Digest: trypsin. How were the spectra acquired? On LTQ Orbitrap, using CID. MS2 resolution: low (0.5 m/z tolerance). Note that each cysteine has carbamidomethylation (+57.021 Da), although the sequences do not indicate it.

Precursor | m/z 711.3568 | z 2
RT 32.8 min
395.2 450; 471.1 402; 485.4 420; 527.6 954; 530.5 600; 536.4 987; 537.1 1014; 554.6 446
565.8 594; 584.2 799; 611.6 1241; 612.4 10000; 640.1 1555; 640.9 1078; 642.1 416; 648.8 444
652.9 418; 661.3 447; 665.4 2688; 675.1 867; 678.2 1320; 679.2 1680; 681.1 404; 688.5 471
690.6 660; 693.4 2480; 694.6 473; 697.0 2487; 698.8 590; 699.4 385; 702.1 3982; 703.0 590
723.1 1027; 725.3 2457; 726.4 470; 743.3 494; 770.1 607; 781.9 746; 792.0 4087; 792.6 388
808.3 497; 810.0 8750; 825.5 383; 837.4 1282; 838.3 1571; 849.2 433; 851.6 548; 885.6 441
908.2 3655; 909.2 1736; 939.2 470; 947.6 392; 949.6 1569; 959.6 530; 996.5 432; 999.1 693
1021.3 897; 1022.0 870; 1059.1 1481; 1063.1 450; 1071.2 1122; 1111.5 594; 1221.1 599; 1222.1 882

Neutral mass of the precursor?
Neutral mass: 1420.699 Da; formula: (m/z − 1.00728) × 2.

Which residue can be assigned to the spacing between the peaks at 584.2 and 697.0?
The gap amounts to 112.8; the matching residue is leucine or isoleucine (L/I) at residue mass 113.1.

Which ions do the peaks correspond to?
- 612.4: y(5)
- 725.3: y(6)
- 838.3: y(7)
- 939.2: y(8)
- 996.5: y(9)
- 1111.5: y(10)
- 584.2: b(5)
- 697.0: b(6)
- 810.0: b(7)
- 679.2: b(6)-H2O
- 702.1: parent-H2O++
- 726.4: y(6) M+1

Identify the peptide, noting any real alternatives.
1. YFDGTLIPENPR | 99%

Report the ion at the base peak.
Assignment for m/z 612.4: y(5), i.e. the last 5 residues (PENPR), charge 1+.

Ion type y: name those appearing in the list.
y5, y6, y7, y8, y9 and y10.